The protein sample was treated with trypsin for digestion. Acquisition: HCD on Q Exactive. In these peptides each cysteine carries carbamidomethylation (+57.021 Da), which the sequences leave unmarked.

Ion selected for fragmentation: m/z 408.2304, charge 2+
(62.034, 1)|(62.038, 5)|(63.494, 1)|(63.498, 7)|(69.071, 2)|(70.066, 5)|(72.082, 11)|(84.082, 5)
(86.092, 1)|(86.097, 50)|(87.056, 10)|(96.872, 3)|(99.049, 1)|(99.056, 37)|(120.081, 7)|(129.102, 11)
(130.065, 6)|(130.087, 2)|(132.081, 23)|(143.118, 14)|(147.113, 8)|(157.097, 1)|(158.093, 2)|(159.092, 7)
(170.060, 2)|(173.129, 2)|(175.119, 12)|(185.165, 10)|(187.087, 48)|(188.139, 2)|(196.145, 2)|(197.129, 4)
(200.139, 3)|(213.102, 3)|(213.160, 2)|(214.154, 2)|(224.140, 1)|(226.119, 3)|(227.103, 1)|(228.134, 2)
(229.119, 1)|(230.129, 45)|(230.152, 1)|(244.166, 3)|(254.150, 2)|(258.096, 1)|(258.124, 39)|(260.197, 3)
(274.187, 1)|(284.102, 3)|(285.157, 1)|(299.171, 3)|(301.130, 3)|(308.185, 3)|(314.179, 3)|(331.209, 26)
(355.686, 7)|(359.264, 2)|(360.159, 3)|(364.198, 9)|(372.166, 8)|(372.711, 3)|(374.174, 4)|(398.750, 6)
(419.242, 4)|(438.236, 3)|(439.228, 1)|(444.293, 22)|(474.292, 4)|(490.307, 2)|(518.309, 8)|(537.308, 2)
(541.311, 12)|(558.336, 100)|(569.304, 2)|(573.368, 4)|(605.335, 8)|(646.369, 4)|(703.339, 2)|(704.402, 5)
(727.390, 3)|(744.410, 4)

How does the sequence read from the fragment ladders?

The precursor appears at m/z 408.2304 with charge 2+; its neutral mass is 814.446 Da.

The y series goes from the C-terminus, and its starting value is water plus a proton (19.018):
y1 175.119: +156.101 = R
y2 274.187: +99.068 = V
y3 331.209: +57.022 = G
y4 444.293: +113.084 = L/I
y5 558.336: +114.043 = N
y6 744.410: +186.074 = W
Spacing between the final y ion and MH+: 71.04 = A

b ions, from the N-terminus, starting at a proton (1.007):
b2 258.124: +257.117 = a gap (could be A + W, or E + Q, in either order)
b3 372.166: +114.042 = N

It matches AWNLGVR, which is 814.445 Da by calculation. The mass differences alone cannot distinguish L from I.

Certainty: 0.99
Peak assignments:
175.119 → y1 +R
274.187 → y2 +V
331.209 → y3 +G
444.293 → y4 +L
558.336 → y5 +N
744.410 → y6 +W
372.711 → y6 2+
258.124 → b2 +AW
372.166 → b3 +N
158.093 → y1-NH3
314.179 → y3-NH3
541.311 → y5-NH3
727.390 → y6-NH3
364.198 → y6-NH3 2+
230.129 → a2
129.102 → int(GV-CO)
157.097 → int(GV)
200.139 → int(NL-CO)
228.134 → int(NL)
285.157 → int(NLG)
301.130 → int(WN)
72.082 → immonium V
86.097 → immonium L/I
87.056 → immonium N
159.092 → immonium W